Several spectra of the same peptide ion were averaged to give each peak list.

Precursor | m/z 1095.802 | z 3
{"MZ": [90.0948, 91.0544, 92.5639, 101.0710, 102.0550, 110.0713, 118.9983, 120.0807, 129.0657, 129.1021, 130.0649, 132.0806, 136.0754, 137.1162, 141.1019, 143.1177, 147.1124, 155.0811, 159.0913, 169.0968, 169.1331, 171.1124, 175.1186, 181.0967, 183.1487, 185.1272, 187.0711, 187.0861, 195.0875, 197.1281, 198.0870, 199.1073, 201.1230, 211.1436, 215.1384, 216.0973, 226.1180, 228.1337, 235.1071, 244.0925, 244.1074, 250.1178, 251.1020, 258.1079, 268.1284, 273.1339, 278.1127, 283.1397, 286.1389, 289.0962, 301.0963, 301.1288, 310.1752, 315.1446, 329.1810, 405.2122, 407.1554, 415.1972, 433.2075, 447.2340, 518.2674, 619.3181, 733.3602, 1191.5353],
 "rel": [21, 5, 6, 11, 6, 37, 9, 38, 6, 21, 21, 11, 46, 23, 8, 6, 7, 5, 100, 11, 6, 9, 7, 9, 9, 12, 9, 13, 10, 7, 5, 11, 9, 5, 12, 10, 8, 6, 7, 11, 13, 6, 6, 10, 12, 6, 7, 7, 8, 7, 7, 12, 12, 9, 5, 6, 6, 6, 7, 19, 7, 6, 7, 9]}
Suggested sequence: AGWCADYNEPTSFLNTM[Oxidation]LSNSSM[Oxidation]NTAHYK
ID confidence: high, 90%
Mods: oxidation on M17 and oxidation on M23
Formula: C140H205N37O49S3
Theoretical neutral mass: 3284.3849 Da
Matched intensity: 49%
Bonds covered: 8 of 28
Protein: Periplasmic oligopeptide-binding protein OppA (oppA, P23843)
Protein's organism: Escherichia coli
Peak labels: 147.1124 -> y1+, 310.1752 -> y2+, 447.2340 -> y3+, 518.2674 -> y4+, 619.3181 -> y5+, 733.3602 -> y6+, 129.0657 -> b2+, 315.1446 -> b3+, 129.1021 -> y1-H2O+, 1191.5353 -> y11-CH4SO+, 101.0710 -> a2+, 268.1284 -> int. PTS-H2O, 286.1389 -> int. PTS, 329.1810 -> int. LNT, 407.1554 -> int. YNE, 433.2075 -> int. PTSF, 102.0550 -> immonium E, 110.0713 -> immonium H, 120.0807 -> immonium F, 136.0754 -> immonium Y, 159.0913 -> immonium W

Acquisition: The sample was sourced from Escherichia coli. Fragmentation was done with HCD.